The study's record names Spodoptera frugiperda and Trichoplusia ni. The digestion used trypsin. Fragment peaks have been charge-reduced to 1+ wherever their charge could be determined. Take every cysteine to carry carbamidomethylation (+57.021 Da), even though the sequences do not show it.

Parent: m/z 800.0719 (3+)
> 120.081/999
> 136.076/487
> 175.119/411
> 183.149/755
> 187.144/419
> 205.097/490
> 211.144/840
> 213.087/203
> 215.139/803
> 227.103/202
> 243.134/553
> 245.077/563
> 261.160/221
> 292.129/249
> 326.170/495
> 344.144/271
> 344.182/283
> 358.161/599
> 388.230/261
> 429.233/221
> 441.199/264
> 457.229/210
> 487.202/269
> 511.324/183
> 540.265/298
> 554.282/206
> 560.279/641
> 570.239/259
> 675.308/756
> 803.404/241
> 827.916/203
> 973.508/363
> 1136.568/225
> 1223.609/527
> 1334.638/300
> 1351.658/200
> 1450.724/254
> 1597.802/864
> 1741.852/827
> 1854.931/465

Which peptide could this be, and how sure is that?
FGEPLISGFVQSYGLKN(deam)GDNVR
Assignment confidence: 99%
Competing matches: none

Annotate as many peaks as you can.
imm(F)	120.08
imm(Y)	136.08
y1	175.12
PL-CO internal	183.15
b2	205.10
PL internal	211.14
EP internal	227.10
SGF internal	292.13
y3	388.23
y5	560.28
y6	675.31
y7	803.40
y15++	827.92
y9	973.51
y10	1136.57
y11	1223.61
y12-NH3	1334.64
y12	1351.66
y13	1450.72
y14	1597.80
y16	1741.85
y17	1854.93

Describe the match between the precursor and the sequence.
m/z calculated: 800.0728. Resulting error: -1.1 ppm.

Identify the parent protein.
Phosphoribosylformylglycinamidine synthase (LOC118281765, A0A9R0E1J0, Spodoptera frugiperda), residues 403 to 424; it is shared, with other genes numbering 1.

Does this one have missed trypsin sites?
1 skipped, after K16.

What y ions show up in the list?
y1, y3, y5, y6, y7, y9, y10, y11, y12, y13, y14, y15, y16 and y17.